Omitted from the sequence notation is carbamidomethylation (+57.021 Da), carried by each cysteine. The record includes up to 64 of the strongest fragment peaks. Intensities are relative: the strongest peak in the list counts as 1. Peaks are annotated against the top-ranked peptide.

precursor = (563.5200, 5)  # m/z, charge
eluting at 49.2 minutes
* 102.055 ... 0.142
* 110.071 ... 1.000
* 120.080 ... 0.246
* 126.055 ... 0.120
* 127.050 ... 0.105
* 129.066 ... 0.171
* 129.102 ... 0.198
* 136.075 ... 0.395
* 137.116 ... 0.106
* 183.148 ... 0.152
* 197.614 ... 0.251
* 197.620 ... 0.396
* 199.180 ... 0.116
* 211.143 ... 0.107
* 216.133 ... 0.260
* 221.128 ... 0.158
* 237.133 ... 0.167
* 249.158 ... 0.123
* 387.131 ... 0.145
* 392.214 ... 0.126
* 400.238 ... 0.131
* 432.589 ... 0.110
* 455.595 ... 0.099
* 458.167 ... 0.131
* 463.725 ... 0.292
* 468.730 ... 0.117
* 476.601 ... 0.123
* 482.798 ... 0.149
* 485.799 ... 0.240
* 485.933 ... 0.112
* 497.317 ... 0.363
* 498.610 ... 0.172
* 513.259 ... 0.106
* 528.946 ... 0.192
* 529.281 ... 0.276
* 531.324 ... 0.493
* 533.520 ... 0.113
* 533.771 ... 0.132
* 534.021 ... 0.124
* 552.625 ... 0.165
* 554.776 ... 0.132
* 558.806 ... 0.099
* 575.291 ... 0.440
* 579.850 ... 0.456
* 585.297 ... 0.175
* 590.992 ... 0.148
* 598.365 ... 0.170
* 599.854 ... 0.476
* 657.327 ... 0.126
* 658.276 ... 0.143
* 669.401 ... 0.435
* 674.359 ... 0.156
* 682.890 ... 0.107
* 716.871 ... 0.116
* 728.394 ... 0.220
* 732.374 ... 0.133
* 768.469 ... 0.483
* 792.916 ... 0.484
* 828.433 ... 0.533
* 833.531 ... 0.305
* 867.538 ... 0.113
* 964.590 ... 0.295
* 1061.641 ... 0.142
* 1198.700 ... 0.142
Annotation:
y4 497.32
y5 598.37
y6 669.40
y7 768.47
y8 867.54
y9 964.59
y9++ 482.80
y10 1061.64
y10++ 531.32
y11++ 579.85
b7 833.53
b8++ 485.80
b10 1198.70
b10++ 599.85
b10+++ 400.24
b11+++ 432.59
b12++ 728.39
b12+++ 485.93
b13++ 792.92
b13+++ 528.95
b14++ 828.43
b14+++ 552.63
y1-H2O 129.10
int(VH) 237.13
int(EPC) 387.13
int(PCEA) 458.17
imm. E 102.06
imm. H 110.07
b13+++ iso1 529.28
Likeliest peptide: RLTHLLVHVEPCEAPPPVVATPRPK, 0.90
Mods: only the fixed ones
Chemical formula: C127H209N37O33S
Mass error: +3.6 ppm
Protein: Cullin-7 (CUL7, Q14999)
Protein positions: 1095-1119
Species: Homo sapiens
Neutral mass: 2812.564 Da

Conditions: The sample was sourced from Homo sapiens. Sample details: strain: HEK293; material: cells; method: SILAC labelling; fraction: 04. The sample was digested using trypsin. Tandem mass spectra were obtained by HCD.